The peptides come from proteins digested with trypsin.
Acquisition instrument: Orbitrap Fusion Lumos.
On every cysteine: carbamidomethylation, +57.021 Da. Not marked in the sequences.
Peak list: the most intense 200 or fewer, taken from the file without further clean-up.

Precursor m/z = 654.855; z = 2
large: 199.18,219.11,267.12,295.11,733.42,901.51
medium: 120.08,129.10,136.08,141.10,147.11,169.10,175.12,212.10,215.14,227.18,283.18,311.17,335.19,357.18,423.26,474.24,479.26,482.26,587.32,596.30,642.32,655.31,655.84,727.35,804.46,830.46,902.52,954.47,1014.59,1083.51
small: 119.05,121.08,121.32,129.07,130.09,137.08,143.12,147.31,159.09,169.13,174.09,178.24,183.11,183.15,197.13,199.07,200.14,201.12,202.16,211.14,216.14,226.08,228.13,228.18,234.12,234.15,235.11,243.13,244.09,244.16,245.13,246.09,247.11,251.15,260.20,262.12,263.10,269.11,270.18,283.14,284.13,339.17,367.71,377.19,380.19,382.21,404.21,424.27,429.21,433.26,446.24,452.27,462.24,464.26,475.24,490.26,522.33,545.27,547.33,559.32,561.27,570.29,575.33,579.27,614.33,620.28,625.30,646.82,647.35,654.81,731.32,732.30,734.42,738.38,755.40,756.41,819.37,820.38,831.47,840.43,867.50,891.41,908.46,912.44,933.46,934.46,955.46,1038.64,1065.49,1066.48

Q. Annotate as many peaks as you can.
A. 147.11 is y1 +K; 260.20 is y2 +L; 423.26 is y3 +Y; 522.33 is y4 +V; 733.42 is y6 +PN; 804.46 is y7 +A; 901.51 is y8 +P; 1014.59 is y9 +L; 295.11 is b2 +YM; 129.10 is y1-18; 130.09 is y1-17; 267.12 is a2; 380.19 is a3; 141.10 is int PA-28; 169.10 is int PA; 183.15 is int LP-28; 211.14 is int LP; 212.10 is int PN; 245.13 is int ML; 311.17 is int PNV; 382.21 is int APNV; 474.24 is int PNVY; 479.26 is int PAPNV; 490.26 is int NVYL; 587.32 is int PNVYL; 642.32 is int PAPNVY; 136.08 is imm. Y; 137.08 is imm. Y 13C; 424.27 is y3 13C; 475.24 is int PNVY 13C; 734.42 is y6 13C; 902.52 is y8 13C

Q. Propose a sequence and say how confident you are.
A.
#1 YMLPAPNVYLK [secure]
Another precursor seems to contribute: LIENLMNFTSK, charge 2, m/z 655.34; its peaks: 227.18 is b2; 234.15 is y2; 335.19 is y3; 482.26 is y4; 596.30 is y5; 727.35 is y6; 840.43 is y7; 954.47 is y8; 1083.51 is y9